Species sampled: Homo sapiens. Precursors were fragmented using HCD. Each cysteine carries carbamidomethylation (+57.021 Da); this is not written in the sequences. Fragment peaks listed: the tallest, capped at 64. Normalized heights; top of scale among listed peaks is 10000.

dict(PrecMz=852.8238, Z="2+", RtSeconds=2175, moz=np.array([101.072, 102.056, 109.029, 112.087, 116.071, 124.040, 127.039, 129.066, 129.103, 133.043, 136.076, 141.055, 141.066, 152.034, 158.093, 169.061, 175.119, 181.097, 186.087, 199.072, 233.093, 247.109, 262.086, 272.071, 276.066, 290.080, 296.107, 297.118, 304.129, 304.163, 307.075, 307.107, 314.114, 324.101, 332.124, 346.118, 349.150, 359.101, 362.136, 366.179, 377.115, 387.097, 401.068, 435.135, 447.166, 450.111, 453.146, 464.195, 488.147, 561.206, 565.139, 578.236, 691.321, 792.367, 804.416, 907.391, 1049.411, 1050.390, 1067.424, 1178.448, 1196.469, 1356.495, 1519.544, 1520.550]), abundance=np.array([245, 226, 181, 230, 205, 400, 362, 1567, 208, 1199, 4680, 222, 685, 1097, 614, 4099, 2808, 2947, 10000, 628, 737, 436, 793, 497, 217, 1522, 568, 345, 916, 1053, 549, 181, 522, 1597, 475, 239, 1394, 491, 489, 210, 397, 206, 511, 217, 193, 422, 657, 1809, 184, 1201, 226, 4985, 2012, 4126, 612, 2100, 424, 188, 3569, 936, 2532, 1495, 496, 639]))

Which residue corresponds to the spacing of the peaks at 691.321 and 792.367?
A gap of 101.046 fits threonine (T), residue mass 101.048.

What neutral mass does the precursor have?
Neutral mass: 1703.633 Da; formula: (m/z − 1.00728) × 2.

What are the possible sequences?
* GQYCECDTINCER, 99%

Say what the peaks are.
101.072 (immonium Q), 102.056 (immonium E), 112.087 (immonium R-NH3), 133.043 (immonium C(cam)), 136.076 (immonium Y), 158.093 (a(2)), 169.061 (b(2)-NH3), 175.119 (y(1)), 186.087 (b(2)), 262.086 (CE-CO internal), 272.071 (CE-H2O internal), 276.066 (CD internal), 290.080 (CE internal), 296.107 (YC-CO internal), 304.163 (y(2)), 324.101 (YC internal), 332.124 (b(3)-NH3), 349.150 (b(3)), 359.101 (CDT-H2O internal), 377.115 (CDT internal), 435.135 (YCE-H2O internal), 447.166 (y(3)-NH3), 450.111 (CEC internal), 453.146 (YCE internal), 464.195 (y(3)), 561.206 (y(4)-NH3), 565.139 (CECD internal), 578.236 (y(4)), 691.321 (y(5)), 792.367 (y(6)), 907.391 (y(7)), 1049.411 (y(8)-H2O), 1050.390 (y(8)-NH3), 1067.424 (y(8)), 1178.448 (y(9)-H2O), 1196.469 (y(9)), 1356.495 (y(10))

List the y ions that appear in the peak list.
y1, y2, y3, y4, y5, y6, y7, y8, y9 and y10.

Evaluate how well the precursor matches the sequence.
Computed m/z 852.8242, giving -0.4 ppm error.

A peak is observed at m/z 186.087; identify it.
Ion: b(2). m/z: 186.087. Corresponds to the first 2 residues (GQ), charge 1+.